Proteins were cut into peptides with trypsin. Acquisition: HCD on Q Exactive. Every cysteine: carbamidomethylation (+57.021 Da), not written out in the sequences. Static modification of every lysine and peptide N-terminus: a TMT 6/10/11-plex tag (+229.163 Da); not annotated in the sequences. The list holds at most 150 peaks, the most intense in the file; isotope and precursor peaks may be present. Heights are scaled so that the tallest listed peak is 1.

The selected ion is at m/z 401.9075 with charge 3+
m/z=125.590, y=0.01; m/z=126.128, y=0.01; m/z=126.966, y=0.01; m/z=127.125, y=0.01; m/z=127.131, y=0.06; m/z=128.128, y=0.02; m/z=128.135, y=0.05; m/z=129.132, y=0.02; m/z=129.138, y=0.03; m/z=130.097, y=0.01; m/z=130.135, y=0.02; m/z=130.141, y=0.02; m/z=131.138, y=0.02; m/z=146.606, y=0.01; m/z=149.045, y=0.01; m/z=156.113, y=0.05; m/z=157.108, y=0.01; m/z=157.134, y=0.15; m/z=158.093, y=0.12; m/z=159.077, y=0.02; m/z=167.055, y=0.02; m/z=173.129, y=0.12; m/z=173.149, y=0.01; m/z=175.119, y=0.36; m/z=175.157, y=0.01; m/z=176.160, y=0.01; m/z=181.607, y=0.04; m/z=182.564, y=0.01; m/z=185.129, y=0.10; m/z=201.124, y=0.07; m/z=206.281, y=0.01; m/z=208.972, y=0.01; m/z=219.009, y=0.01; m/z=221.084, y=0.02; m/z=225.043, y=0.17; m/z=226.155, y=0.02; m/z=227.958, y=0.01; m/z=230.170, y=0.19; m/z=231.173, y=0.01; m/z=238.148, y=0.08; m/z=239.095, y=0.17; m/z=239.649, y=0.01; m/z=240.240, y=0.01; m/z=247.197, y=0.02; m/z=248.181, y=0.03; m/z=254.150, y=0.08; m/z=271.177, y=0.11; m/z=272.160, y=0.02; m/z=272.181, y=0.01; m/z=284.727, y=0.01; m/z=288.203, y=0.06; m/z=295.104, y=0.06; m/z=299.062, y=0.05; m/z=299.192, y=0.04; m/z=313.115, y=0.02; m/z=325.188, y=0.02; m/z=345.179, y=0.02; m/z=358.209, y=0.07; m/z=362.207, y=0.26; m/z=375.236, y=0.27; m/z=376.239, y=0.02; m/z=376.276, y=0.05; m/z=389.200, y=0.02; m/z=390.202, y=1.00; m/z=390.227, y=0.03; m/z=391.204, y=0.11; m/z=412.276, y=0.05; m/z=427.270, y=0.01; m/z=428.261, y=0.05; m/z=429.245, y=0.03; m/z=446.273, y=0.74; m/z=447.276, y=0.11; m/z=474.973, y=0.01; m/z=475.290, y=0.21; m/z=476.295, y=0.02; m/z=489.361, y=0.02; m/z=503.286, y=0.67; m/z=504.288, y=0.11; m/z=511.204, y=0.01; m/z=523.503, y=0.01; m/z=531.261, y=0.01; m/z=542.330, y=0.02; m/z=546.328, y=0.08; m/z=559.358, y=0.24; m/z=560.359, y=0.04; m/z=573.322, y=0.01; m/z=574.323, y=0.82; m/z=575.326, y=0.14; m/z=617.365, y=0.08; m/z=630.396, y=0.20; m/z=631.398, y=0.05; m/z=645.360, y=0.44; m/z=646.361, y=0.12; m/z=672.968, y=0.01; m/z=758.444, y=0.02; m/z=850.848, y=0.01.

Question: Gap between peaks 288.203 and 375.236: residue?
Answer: They sit 87.033 apart, and that matches serine (S) (residue mass 87.032).

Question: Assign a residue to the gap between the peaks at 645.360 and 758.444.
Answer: The gap comes to 113.084. The residue that fits is leucine or isoleucine (L/I), residue mass 113.084.

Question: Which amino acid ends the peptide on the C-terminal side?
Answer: R (arginine).

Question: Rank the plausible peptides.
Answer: CLAALASLR, probability 0.99

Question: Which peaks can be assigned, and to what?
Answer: 175.119 y1, 288.203 y2, 375.236 y3, 446.273 y4, 559.358 y5, 630.396 y6, 390.202 b1, 503.286 b2, 574.323 b3, 645.360 b4, 758.444 b5, 157.108 y1-H2O, 158.093 y1-NH3, 271.177 y2-NH3, 358.209 y3-NH3, 428.261 y4-H2O, 429.245 y4-NH3, 542.330 y5-NH3, 362.207 a1, 475.290 a2, 546.328 a3, 617.365 a4, 157.134 int. LA-CO, 159.077 int. AS, 173.129 int. SL-CO, 185.129 int. LA, 201.124 int. SL, 254.150 int. LAS-H2O, 272.160 int. LAS, 230.170 cleaved tag, 126.128 tag reporter, 127.125 tag reporter, 127.131 tag reporter, 128.128 tag reporter, 128.135 tag reporter, 129.132 tag reporter, 129.138 tag reporter, 130.135 tag reporter, 130.141 tag reporter, 131.138 tag reporter, 231.173 cleaved tag M+1, 272.181 y2-NH3 M+1, 376.239 y3 M+1, 391.204 b1 M+1, 447.276 y4 M+1, 476.295 a2 M+1, 504.288 b2 M+1, 560.359 y5 M+1, 575.326 b3 M+1, 631.398 y6 M+1, 646.361 b4 M+1